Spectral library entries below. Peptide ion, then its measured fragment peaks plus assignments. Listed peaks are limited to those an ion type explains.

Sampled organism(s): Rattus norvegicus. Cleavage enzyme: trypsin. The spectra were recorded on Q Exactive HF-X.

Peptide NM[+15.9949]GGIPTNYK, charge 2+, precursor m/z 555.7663
```
(849.450 : 25) (y_8);
(792.430 : 9) (y_7);
(622.320 : 100) (y_5);
(605.300 : 8) (y_5-NH3);
(604.310 : 7) (y_5-H2O);
(525.270 : 7) (y_4);
(489.220 : 3) (b_5);
(461.220 : 8) (a_5);
(424.220 : 9) (y_3);
(407.190 : 6) (y_3-NH3);
(376.130 : 11) (b_4);
(359.100 : 7) (b_4-NH3);
(319.110 : 3) (b_3);
(313.150 : 13) (int PTN);
(311.660 : 7) (y_5²⁺);
(310.170 : 10) (y_2);
(302.080 : 4) (b_3-NH3);
(295.140 : 5) (int PTN-H2O);
(262.090 : 24) (b_2);
(255.110 : 3) (b_3-CH4SO);
(245.060 : 5) (b_2-NH3)
```
How sure: almost certain

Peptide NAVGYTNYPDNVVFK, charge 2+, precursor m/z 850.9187
```
(1416.680 : 34) (y_12);
(1399.650 : 8) (y_12-NH3);
(1398.660 : 5) (y_12-H2O);
(1359.660 : 8) (y_11);
(1196.600 : 32) (y_10);
(1095.540 : 25) (y_9);
(1078.510 : 5) (y_9-NH3);
(981.500 : 24) (y_8);
(883.410 : 4) (b_8);
(818.440 : 100) (y_7);
(801.410 : 5) (y_7-NH3);
(721.380 : 3) (y_6);
(703.300 : 7) (b_7-NH3);
(606.370 : 18) (y_5);
(589.260 : 10) (b_6-NH3);
(525.270 : 22) (int PDNVV);
(505.240 : 3) (b_5);
(492.320 : 9) (y_4);
(426.200 : 39) (int PDNV);
(393.250 : 21) (y_3);
(379.160 : 8) (int YTN);
(342.180 : 16) (b_4);
(327.130 : 22) (int PDN);
(325.150 : 10) (b_4-NH3);
(322.140 : 8) (int GYT);
(304.130 : 21) (int GYT-H2O);
(294.180 : 34) (y_2);
(285.160 : 73) (b_3);
(276.170 : 5) (y_2-H2O);
(268.130 : 19) (b_3-NH3);
(267.150 : 16) (b_3-H2O);
(265.120 : 5) (int YT);
(257.160 : 6) (a_3);
(221.090 : 8) (int GY);
(216.100 : 8) (int TN);
(214.120 : 4) (int NV)
```
How sure: almost certain